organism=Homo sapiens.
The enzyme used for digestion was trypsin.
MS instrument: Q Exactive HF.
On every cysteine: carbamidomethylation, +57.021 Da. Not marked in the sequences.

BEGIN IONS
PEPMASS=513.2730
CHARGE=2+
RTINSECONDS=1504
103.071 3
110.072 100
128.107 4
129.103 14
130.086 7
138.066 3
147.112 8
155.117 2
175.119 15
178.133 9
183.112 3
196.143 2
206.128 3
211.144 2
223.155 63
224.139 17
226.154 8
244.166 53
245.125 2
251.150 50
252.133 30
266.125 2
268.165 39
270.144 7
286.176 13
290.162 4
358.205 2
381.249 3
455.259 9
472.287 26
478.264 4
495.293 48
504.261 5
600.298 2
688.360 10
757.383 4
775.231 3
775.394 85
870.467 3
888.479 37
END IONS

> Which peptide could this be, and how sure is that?
  HLSSEPLSR	0.99

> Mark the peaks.
110.07 Imm-H; 775.39 y7; 223.16 a2; 251.15 b2; 888.48 y8; 472.29 y4; 175.12 y1; 688.36 y6; 455.26 y4-NH3; 504.26 prec-H2O(2+); 757.38 y7-H2O; 870.47 y8-H2O; 245.13 y2-NH3; 358.21 y3-NH3; 211.14 int(PL)

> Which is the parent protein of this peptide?
NADH-ubiquinone oxidoreductase chain 4 (MT-ND4, P03905), residues 83 to 91.

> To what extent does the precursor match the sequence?
The m/z should be 513.2724 in theory, so the error is +1.3 ppm.

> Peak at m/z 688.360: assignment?
You are looking at y6 at m/z 688.360, which corresponds to the last 6 residues (SEPLSR), charge 1+.

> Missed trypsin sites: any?
Missed cleavages: none.